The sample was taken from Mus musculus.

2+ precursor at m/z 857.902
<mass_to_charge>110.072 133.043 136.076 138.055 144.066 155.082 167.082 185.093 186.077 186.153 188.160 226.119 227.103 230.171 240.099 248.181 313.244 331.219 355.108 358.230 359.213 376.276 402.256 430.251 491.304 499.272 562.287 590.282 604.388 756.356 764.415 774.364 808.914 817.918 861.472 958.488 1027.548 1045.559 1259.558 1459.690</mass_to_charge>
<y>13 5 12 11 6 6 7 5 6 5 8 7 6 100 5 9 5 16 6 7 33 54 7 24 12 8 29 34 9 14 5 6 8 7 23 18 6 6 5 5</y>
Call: (tmt)-EAC(cam)PS(ph)PC(cam)LDK(tmt)
Certainty: firm, 99%
Theoretical neutral mass: 1713.7873 Da; Intensity explained: 68%; Bond coverage: 8 of 9; Protein match: FERM, ARHGEF and pleckstrin domain-containing protein 2 (Farp2, Q91VS8); Measured neutral mass: 1713.789 Da
Interpreted peaks: 133.043 (C(cam) immonium), 230.171 (intact tag), 331.219 (a1), 359.213 (b1), 376.276 (y1), 402.256 (a2), 430.251 (b2), 491.304 (y2), 562.287 (a3), 590.282 (b3), 604.388 (y3), 756.356 (b5-H3PO4), 764.415 (y4), 808.914 (parent-H3PO4++), 861.472 (y5), 1027.548 (y7-H3PO4)